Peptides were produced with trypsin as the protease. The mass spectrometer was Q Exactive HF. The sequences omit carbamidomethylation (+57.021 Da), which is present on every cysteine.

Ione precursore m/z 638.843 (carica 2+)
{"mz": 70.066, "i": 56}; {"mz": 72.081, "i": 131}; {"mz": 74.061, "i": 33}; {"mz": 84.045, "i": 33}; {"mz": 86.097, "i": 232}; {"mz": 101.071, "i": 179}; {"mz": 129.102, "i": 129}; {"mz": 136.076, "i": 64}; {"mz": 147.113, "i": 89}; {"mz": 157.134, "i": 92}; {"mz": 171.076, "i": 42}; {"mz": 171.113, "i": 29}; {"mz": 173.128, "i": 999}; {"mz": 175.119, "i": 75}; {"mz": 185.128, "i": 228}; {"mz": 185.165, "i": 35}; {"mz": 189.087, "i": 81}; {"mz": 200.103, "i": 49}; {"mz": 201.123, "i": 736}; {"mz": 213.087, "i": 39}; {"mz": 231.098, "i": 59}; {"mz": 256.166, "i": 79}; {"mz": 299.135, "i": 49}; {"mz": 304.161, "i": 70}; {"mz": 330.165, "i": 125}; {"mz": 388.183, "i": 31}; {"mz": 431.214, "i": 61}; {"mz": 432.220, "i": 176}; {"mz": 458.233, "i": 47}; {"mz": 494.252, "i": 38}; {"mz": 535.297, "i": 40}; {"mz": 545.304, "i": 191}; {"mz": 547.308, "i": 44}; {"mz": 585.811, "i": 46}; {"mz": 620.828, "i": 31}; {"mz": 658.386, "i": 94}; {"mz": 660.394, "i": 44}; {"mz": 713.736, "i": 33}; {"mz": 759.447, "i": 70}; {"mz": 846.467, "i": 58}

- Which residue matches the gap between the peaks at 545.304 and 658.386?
  Observed 113.082, residue mass 113.084, matched to leucine or isoleucine (L/I).

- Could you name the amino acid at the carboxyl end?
  R = arginine.

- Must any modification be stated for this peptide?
  None.

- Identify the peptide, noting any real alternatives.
  TVETSTLLQER
Assignment confidence: 99%

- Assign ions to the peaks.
  a2 = 173.128, b2 = 201.123, imm L/I = 86.097, y4 = 545.304, imm Q = 101.071, y3 = 432.220, imm V = 72.081, b3 = 330.165, y5 = 658.386, internal TS = 189.087, y1 = 175.119, y2 = 304.161, b4 = 431.214, internal ET = 231.098, y7 = 846.467, internal TS-H2O = 171.076, internal ET-H2O = 213.087, imm E-H2O = 84.045, a1 = 74.061